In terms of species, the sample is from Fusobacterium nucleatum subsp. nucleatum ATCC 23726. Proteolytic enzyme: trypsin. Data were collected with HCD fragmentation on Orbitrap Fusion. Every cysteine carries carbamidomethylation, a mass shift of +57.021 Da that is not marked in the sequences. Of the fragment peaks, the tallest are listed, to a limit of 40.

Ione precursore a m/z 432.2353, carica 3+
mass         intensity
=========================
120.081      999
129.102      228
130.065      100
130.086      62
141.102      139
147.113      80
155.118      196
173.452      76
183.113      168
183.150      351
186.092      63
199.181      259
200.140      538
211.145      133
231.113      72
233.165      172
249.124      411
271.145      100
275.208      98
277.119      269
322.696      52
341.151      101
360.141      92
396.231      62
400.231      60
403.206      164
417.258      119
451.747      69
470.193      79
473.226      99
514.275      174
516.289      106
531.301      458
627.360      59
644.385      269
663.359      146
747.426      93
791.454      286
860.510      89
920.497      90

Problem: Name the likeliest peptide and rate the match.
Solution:
1. NIFEFINNRK, very strong, 99%

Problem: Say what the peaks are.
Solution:
- immonium F, 120.081
- y1-H2O, 129.102
- y1-NH3, 130.086
- y1, 147.113
- a2, 200.140
- internal FE-CO, 249.124
- internal FE, 277.119
- y5++, 322.696
- y6++, 396.231
- y3-NH3, 400.231
- y3, 417.258
- y7-H2O++, 451.747
- y4-NH3, 514.275
- y4, 531.301
- y5-NH3, 627.360
- y5, 644.385
- y6, 791.454
- y7, 920.497

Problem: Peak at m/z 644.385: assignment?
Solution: It is y5 at m/z 644.385: the last 5 residues (INNRK), charge 1+.

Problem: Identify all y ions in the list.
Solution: y1, y3, y4, y5, y6 and y7.